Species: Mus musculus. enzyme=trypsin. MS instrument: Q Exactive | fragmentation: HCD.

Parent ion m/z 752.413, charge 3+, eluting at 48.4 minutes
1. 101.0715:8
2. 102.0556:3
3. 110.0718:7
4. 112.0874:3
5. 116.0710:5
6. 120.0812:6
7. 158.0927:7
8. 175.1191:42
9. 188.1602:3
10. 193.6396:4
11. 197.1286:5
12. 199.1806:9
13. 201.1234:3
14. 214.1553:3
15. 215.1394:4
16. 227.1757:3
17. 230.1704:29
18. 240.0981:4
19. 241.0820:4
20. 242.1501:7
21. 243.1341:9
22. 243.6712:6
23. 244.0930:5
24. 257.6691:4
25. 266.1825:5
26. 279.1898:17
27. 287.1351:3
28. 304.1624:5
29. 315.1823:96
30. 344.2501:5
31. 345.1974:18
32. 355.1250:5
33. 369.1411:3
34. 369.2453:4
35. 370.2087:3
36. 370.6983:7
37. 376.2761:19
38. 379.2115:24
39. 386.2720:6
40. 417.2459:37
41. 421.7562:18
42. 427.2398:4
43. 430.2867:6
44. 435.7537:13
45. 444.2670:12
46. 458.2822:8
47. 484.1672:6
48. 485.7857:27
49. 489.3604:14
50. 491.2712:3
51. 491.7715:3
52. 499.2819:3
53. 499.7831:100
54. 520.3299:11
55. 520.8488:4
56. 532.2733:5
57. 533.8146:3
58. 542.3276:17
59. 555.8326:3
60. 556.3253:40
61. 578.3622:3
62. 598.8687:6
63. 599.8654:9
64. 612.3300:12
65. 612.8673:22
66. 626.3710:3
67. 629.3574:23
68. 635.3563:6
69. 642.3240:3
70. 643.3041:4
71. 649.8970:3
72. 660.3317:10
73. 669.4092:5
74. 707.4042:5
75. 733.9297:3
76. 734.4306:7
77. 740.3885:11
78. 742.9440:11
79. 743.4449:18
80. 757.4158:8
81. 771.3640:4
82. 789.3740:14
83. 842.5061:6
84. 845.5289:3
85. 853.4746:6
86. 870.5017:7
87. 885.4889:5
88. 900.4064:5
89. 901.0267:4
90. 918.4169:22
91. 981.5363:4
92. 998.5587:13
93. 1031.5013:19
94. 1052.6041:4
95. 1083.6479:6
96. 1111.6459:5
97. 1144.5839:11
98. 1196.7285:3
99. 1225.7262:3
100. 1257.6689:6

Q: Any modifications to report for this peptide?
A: Yes (a TMT 6/10/11-plex tag on the N-terminus).

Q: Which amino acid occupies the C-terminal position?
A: Arginine, R.

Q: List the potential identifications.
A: (tmt)-RQDQLQLLIEEQDLER
Assignment confidence: 0.99
Other candidates: nothing close

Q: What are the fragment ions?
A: {"imm(Q)": 101.0715, "imm(E)": 102.0556, "imm(R-NH3)": 112.0874, "y1-NH3+": 158.0927, "y1+": 175.1191, "b1++": 193.6396, "internal-LL-CO": 199.1806, "internal-QL-CO": 214.1553, "internal-IE-CO": 215.1394, "internal-LL": 227.1757, "whole tag": 230.1704, "internal-QL": 242.1501, "internal-IE": 243.1341, "internal-QD": 244.0930, "b2++": 257.6691, "y2-NH3+": 287.1351, "y2+": 304.1624, "b3++": 315.1823, "b4-H2O++": 370.2087, "b4-NH3++": 370.6983, "b4++": 379.2115, "b1+": 386.2720, "y3+": 417.2459, "b5-NH3++": 427.2398, "b5++": 435.7537, "b6-NH3++": 491.2712, "b6-NH3++ iso1": 491.7715, "b6++": 499.7831, "y4+": 532.2733, "b7++": 556.3253, "b3-NH3+": 612.3300, "b8++": 612.8673, "b3+": 629.3574, "y5-H2O+": 642.3240, "y5-NH3+": 643.3041, "y5+": 660.3317, "b9++": 669.4092, "b10++": 733.9297, "b4-NH3+": 740.3885, "b4+": 757.4158, "y6-H2O+": 771.3640, "y6+": 789.3740, "a5+": 842.5061, "b5-NH3+": 853.4746, "b5+": 870.5017, "y7-H2O+": 900.4064, "y7+": 918.4169, "b6-NH3+": 981.5363, "b6+": 998.5587, "y8+": 1031.5013, "a7+": 1083.6479, "b7+": 1111.6459, "y9+": 1144.5839, "y10+": 1257.6689}

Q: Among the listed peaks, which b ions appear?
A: b1, b2, b3, b4, b5, b6, b7, b8, b9 and b10.